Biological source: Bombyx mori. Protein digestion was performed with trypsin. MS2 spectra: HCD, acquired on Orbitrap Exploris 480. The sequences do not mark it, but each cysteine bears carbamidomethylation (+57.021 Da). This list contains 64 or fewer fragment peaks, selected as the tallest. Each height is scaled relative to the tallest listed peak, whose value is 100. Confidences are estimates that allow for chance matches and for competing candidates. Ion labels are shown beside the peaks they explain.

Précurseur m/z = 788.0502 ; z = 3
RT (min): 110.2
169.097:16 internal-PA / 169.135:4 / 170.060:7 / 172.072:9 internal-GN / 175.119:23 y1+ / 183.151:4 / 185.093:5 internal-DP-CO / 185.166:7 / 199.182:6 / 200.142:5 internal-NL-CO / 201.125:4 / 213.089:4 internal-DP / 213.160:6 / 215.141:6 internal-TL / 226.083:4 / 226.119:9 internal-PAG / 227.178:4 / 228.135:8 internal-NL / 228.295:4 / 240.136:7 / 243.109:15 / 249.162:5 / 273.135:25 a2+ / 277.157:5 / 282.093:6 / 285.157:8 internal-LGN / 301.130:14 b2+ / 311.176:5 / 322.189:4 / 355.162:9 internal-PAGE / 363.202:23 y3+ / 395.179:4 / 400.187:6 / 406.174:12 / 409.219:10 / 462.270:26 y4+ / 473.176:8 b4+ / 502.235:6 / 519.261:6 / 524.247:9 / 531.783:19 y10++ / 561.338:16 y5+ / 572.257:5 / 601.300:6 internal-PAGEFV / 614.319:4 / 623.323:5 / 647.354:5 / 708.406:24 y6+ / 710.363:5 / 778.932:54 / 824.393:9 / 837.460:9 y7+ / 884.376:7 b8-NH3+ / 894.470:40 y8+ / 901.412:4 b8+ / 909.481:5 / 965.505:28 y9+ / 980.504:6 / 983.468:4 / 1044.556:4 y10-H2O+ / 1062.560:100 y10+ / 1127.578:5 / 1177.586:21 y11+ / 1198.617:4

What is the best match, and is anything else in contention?
NWGDVDTLGNLDPAGEFVVSTR
Confidence: very strong, 99%
Also possible: none found

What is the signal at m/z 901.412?
The ion b8+ accounts for m/z 901.412: the first 8 residues (NWGDVDTL), charge 1+.